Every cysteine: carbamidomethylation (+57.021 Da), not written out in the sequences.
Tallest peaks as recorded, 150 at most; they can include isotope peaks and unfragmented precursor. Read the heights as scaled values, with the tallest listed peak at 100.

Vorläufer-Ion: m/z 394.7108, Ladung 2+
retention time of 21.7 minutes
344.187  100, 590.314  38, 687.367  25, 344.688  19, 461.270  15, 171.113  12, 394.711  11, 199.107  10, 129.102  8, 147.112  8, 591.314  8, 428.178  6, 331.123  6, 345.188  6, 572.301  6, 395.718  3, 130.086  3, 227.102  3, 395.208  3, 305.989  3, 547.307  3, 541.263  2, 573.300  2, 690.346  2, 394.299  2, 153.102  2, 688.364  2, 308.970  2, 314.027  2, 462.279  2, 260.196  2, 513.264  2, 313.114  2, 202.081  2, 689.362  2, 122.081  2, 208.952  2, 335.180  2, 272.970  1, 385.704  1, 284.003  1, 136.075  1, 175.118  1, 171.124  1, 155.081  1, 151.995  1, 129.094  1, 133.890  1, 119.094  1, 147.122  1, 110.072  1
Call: TPESNIK (0.98)
Mods: none; Molecular formula: C33H57N9O13; Theoretical neutral mass: 787.4076 Da; Error: -0.7 ppm; Bonds covered: 5 of 6; Protein match: Elongator complex protein 4 (ELP4, Q96EB1); Residues: 151-157; Organism: Homo sapiens; Neutral mass: 787.407 Da
Matched peaks: 344.187 y6²⁺; 590.314 y5; 687.367 y6; 344.688 y6²⁺ iso1; 461.270 y4; 171.113 a2; 394.711 p²⁺; 199.107 b2; 129.102 y1-H2O; 147.112 y1; 591.314 y5 iso1; 428.178 internal-PESN; 331.123 internal-ESN; 345.188 y6²⁺ iso2; 572.301 y5-H2O; 130.086 y1-NH3; 227.102 internal-PE; 541.263 internal-PESNI; 573.300 y5-H2O iso1; 688.364 y6 iso1; 260.196 y2; 313.114 internal-ESN-H2O; 202.081 internal-SN; 689.362 y6 iso2; 335.180 y6-H2O²⁺; 385.704 p-H2O²⁺

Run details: Sampled organism(s): Homo sapiens. Digest: trypsin. Acquired with HCD fragmentation.